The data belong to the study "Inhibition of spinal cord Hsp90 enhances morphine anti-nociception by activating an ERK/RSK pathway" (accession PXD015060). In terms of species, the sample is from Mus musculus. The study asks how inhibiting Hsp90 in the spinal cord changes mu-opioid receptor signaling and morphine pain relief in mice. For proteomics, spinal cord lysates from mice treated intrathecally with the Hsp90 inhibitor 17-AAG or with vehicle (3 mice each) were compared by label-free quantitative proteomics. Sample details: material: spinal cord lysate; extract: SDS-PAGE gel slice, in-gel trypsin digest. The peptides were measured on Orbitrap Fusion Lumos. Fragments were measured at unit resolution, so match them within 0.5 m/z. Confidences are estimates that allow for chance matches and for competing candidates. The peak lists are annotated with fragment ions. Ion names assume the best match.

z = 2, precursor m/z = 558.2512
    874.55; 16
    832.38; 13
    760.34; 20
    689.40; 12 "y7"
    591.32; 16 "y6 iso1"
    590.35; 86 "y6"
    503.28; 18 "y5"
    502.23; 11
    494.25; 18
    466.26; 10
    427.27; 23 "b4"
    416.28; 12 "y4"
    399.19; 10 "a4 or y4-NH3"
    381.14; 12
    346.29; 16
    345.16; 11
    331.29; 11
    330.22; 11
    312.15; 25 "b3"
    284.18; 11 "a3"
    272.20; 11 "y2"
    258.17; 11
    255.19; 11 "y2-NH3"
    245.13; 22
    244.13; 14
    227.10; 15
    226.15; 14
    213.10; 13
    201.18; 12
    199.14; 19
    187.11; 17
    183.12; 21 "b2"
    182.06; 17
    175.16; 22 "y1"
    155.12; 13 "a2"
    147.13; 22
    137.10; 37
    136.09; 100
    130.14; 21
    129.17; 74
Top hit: (pyro)-QAEDVSSSGPR
Probability correct: 99%
Other possibilities: nothing close
Molecular formula: C44H70N14O20; Mass error: -1.1 ppm; Cleavages seen: 8 of 10; Source protein: FK506-binding protein 15 (Fkbp15, Q6P9Q6); Species: Mus musculus; Precursor neutral mass: 1114.488 Da